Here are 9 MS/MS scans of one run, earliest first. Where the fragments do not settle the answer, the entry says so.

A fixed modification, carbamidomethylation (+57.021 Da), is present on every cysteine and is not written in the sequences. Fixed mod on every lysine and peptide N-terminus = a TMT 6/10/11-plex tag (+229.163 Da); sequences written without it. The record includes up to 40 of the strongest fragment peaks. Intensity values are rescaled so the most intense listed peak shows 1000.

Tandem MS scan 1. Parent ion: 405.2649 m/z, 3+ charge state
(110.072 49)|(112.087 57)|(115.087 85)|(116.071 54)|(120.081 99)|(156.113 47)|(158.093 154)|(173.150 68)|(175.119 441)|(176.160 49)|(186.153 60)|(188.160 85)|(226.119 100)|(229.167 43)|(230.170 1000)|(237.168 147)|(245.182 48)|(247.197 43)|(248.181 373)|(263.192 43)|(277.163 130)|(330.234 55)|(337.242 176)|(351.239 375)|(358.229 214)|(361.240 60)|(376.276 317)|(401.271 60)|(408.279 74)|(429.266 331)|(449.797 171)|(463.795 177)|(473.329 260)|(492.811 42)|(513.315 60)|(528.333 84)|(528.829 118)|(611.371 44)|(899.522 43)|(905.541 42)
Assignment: GGKPQLR (possible)
Explained peaks:
m/z 175.119: y1
m/z 513.315: y4
m/z 351.239: b3++
m/z 463.795: b5++
m/z 158.093: y1-NH3
m/z 112.087: imm(R-NH3)
m/z 230.170: tag ion

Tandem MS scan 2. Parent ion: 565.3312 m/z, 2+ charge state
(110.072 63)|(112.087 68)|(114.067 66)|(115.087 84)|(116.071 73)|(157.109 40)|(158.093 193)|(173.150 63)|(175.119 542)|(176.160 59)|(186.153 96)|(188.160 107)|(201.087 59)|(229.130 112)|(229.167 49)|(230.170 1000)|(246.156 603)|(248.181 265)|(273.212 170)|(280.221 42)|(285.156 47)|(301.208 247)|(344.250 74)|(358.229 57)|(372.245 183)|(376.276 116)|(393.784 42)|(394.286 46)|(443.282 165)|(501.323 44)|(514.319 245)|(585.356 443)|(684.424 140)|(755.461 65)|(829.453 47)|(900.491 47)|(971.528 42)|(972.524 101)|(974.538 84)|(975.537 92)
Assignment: AAAAAVAEAR (confident)
Molecular formula: C45[13C]4H85N14[15N]O15
Calculated mass: 1128.6454 Da
Explained peaks:
m/z 175.119: y1
m/z 246.156: y2
m/z 829.453: y9
m/z 301.208: b1
m/z 372.245: b2
m/z 443.282: b3
m/z 514.319: b4
m/z 585.356: b5
m/z 684.424: b6
m/z 755.461: b7
m/z 157.109: y1-H2O
m/z 158.093: y1-NH3
m/z 229.130: y2-NH3
m/z 273.212: a1
m/z 344.250: a2
m/z 201.087: int. AE
m/z 285.156: int. AAAA
m/z 112.087: imm(R-NH3)
m/z 230.170: tag ion

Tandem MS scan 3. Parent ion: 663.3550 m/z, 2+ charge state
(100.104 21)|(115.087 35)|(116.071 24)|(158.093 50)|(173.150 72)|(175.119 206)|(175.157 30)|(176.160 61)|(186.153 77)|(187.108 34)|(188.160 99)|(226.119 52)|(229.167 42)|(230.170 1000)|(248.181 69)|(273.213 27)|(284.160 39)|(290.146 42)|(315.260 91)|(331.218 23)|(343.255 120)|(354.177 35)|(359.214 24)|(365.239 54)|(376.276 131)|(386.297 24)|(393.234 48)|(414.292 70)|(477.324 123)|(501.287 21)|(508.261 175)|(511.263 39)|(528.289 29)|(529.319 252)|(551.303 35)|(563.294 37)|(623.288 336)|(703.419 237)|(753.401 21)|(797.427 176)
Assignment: YDDPETK (possible)
Explained peaks:
m/z 376.276: y1
m/z 477.324: y2
m/z 703.419: y4
m/z 393.234: b1
m/z 508.261: b2
m/z 623.288: b3
m/z 365.239: a1
m/z 230.170: tag ion

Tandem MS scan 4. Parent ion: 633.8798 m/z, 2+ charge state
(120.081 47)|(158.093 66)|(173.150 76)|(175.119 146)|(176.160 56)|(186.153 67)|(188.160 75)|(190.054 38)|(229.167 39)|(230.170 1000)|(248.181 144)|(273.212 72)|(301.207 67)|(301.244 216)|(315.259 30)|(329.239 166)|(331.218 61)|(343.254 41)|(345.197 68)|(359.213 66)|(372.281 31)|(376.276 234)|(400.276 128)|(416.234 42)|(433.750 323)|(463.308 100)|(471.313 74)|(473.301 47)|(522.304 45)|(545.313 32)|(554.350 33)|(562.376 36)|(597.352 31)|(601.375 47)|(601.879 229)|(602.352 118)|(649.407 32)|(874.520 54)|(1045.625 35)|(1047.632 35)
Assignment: VAAM(ox)SVSK (probable)
Molecular formula: C49[13C]8H101N11[15N]2O16S
Calculated mass: 1265.7419 Da
Explained peaks:
m/z 376.276: y1
m/z 463.308: y2
m/z 562.376: y3
m/z 649.407: y4
m/z 329.239: b1
m/z 400.276: b2
m/z 471.313: b3
m/z 874.520: y7-CH4SO
m/z 554.350: b4-CH4SO
m/z 301.244: a1
m/z 372.281: a2
m/z 601.879: precursor-CH4SO++
m/z 230.170: tag ion

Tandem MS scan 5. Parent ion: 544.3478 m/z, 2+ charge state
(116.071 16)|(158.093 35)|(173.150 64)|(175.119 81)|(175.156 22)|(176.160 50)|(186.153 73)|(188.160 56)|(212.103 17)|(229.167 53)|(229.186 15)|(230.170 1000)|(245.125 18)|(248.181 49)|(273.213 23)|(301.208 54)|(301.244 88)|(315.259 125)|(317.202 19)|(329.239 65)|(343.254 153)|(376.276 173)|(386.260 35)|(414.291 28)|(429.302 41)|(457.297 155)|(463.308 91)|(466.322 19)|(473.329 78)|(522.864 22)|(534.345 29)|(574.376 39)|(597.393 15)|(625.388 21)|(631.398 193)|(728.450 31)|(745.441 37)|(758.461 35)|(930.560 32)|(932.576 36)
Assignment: LGGPGTK (possible)
Explained peaks:
m/z 376.276: y1
m/z 534.345: y3
m/z 631.398: y4
m/z 745.441: y6
m/z 343.254: b1
m/z 457.297: b3
m/z 315.259: a1
m/z 429.302: a3
m/z 212.103: int. GGP
m/z 230.170: tag ion

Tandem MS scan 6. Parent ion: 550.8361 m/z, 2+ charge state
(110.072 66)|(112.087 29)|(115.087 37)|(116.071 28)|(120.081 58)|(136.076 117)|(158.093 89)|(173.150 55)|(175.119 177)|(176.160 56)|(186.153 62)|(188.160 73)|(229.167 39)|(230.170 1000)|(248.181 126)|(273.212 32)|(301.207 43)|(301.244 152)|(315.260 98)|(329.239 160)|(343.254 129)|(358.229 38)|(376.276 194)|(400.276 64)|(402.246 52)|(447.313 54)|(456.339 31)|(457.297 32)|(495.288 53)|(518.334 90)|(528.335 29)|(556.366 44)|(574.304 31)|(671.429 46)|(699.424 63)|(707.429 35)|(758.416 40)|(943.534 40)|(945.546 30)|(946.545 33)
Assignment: IIGGEVAGR (possible) / LGGALLGDR (unlikely) / LLDQVQR (unlikely)
Another sequence also explains some of the peaks.
Explained peaks (top candidate):
m/z 175.119: y1
m/z 402.246: y4
m/z 758.416: y8
m/z 343.254: b1
m/z 456.339: b2
m/z 699.424: b5
m/z 158.093: y1-NH3
m/z 315.260: a1
m/z 671.429: a5
m/z 112.087: imm(R-NH3)
m/z 230.170: tag ion

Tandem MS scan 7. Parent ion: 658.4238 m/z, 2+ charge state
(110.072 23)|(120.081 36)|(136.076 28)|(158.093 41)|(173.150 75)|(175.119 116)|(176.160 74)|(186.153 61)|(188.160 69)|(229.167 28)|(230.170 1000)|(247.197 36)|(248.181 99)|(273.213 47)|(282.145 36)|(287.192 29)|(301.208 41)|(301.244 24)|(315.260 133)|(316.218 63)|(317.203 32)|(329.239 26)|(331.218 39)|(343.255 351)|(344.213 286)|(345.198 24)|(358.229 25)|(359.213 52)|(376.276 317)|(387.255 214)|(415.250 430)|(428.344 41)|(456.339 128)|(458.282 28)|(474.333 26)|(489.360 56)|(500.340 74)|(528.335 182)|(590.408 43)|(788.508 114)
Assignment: NALPTTIK (probable)
Molecular formula: C54[13C]8H108N12[15N]2O16
Calculated mass: 1314.8277 Da
Explained peaks:
m/z 376.276: y1
m/z 489.360: y2
m/z 590.408: y3
m/z 788.508: y5
m/z 344.213: b1
m/z 415.250: b2
m/z 528.335: b3
m/z 316.218: a1
m/z 387.255: a2
m/z 500.340: a3
m/z 230.170: tag ion

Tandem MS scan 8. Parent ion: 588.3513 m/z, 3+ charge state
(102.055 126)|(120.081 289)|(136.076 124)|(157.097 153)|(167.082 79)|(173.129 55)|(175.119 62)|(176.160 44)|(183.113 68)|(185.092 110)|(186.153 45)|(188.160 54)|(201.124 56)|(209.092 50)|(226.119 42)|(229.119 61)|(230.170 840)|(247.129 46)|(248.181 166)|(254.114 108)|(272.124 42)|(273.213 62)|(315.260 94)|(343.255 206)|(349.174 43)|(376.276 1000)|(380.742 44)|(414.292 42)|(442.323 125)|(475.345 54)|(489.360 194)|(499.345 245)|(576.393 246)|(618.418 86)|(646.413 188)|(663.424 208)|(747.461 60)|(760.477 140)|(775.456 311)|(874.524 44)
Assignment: IVGFEVEPSSIK (confident)
Molecular formula: C76[13C]8H137N15[15N]2O23
Calculated mass: 1762.0282 Da
Explained peaks:
m/z 376.276: y1
m/z 489.360: y2
m/z 576.393: y3
m/z 663.424: y4
m/z 760.477: y5
m/z 380.742: y5++
m/z 343.255: b1
m/z 442.323: b2
m/z 499.345: b3
m/z 646.413: b4
m/z 775.456: b5
m/z 874.524: b6
m/z 315.260: a1
m/z 618.418: a4
m/z 747.461: a5
m/z 157.097: int. VG
m/z 167.082: int. PS-H2O
m/z 173.129: int. SI-CO
m/z 183.113: int. SI-H2O
m/z 185.092: int. PS
m/z 201.124: int. SI
m/z 229.119: int. EV
m/z 254.114: int. PSS-H2O
m/z 272.124: int. PSS
m/z 102.055: imm(E)
m/z 120.081: imm(F)
m/z 230.170: tag ion

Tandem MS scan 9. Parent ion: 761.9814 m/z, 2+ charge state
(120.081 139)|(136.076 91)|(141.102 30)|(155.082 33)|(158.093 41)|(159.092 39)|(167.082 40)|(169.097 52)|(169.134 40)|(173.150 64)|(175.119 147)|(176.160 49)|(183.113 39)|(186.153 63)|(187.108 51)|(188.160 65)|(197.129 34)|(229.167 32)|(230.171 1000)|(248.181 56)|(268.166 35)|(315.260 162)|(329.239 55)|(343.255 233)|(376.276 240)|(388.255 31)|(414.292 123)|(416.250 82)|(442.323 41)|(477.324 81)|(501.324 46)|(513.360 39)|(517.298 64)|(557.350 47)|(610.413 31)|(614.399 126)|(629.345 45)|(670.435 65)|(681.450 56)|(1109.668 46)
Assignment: IAPVAIDNVLLR (probable)
Molecular formula: C67[13C]4H124N17[15N]O18
Calculated mass: 1521.9446 Da
Explained peaks:
m/z 175.119: y1
m/z 614.399: y5
m/z 1109.668: y10
m/z 343.255: b1
m/z 414.292: b2
m/z 610.413: b4
m/z 681.450: b5
m/z 158.093: y1-NH3
m/z 315.260: a1
m/z 268.166: int. APV
m/z 230.171: tag ion

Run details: Sample organism: Emiliania huxleyi. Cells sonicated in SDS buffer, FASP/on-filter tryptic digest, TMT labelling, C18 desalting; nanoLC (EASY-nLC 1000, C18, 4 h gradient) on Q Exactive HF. The proteins were cleaved with trypsin. Instrument used: Q Exactive HF. Fragmentation used: HCD.